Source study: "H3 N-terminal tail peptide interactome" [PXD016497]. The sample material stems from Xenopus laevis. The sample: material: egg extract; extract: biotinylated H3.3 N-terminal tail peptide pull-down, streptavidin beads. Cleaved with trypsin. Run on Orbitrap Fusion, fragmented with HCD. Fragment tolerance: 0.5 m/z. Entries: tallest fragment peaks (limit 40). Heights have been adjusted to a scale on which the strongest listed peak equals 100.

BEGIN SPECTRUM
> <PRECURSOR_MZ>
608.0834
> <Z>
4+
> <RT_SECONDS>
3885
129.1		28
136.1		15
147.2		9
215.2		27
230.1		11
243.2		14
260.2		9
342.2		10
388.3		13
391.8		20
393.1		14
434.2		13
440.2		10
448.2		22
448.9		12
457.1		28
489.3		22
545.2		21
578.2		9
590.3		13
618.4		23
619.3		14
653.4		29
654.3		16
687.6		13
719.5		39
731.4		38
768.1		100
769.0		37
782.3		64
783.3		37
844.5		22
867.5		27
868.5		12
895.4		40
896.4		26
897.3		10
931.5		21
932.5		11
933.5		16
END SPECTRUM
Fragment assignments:
m/z 129.1: y1-H2O
m/z 147.2: y1
m/z 215.2: a2
m/z 243.2: b2
m/z 260.2: y2
m/z 388.3: y3
m/z 391.8: b8++
m/z 448.2: b9++
m/z 489.3: y4
m/z 545.2: b11++
m/z 618.4: y5
m/z 719.5: y12++
m/z 731.4: y6
m/z 768.1: y13++
m/z 782.3: b8
m/z 783.3: b8 isotope
m/z 844.5: y7
m/z 895.4: b9
m/z 896.4: b9 isotope
m/z 931.5: y8
m/z 932.5: y8 isotope
ID: IEGRPGATLPPM[Oxidation]DFSILETKLK - secure
PTMs: oxidation on M12 | Precursor mass error: +0.4 ppm | Explained intensity: 66% | Source protein: Pyruvate carboxylase (LOC108715122, A0A1L8GCZ4)